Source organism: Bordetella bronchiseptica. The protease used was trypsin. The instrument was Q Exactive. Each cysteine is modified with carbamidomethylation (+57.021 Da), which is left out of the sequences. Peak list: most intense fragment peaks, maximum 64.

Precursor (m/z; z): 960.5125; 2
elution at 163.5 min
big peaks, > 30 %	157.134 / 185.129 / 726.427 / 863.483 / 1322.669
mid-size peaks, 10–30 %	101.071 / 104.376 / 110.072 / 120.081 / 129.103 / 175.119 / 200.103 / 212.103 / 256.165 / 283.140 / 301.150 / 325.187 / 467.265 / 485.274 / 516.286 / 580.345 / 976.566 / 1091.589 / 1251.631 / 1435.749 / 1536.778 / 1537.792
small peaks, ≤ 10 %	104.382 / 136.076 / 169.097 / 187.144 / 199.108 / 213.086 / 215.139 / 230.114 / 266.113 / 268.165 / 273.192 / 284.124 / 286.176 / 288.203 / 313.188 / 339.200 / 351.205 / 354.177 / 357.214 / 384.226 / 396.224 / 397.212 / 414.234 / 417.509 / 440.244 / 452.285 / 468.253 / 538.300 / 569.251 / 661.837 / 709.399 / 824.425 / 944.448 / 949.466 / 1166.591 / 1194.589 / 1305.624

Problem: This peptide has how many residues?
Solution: A total of 17 residues.

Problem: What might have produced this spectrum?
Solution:
1. AIAQTIACDIHPLNNLR (99%)

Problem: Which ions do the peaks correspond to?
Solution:
175.119 y(1)
288.203 y(2)
516.286 y(4)
726.427 y(6)
863.483 y(7)
976.566 y(8)
1091.589 y(9)
1251.631 y(10)
1322.669 y(11)
661.837 y(11)^2
1435.749 y(12)
1536.778 y(13)
185.129 b(2)
256.165 b(3)
384.226 b(4)
485.274 b(5)
944.448 b(9)
1194.589 b(11)
709.399 y(6)-NH3
1305.624 y(11)-NH3
824.425 y(14)-NH3^2
467.265 b(5)-H2O
468.253 b(5)-NH3
580.345 b(6)-H2O
157.134 a(2)
1166.591 a(11)
187.144 TI-CO internal
200.103 AQ internal
212.103 QT-H2O internal
215.139 TI internal
230.114 QT internal
268.165 TIA-H2O internal
283.140 AQT-H2O internal
286.176 TIA internal
301.150 AQT internal
313.188 IAQ internal
325.187 PLN internal
414.234 IAQT internal
101.071 imm. Q
110.072 imm. H
1537.792 y(13) iso1

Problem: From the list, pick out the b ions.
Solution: b2, b3, b4, b5, b9 and b11.

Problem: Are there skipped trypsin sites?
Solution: Zero missed sites.

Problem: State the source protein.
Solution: Glutathione-S-transferase (BB3255, A0A0H3LP91), residues 96 to 112.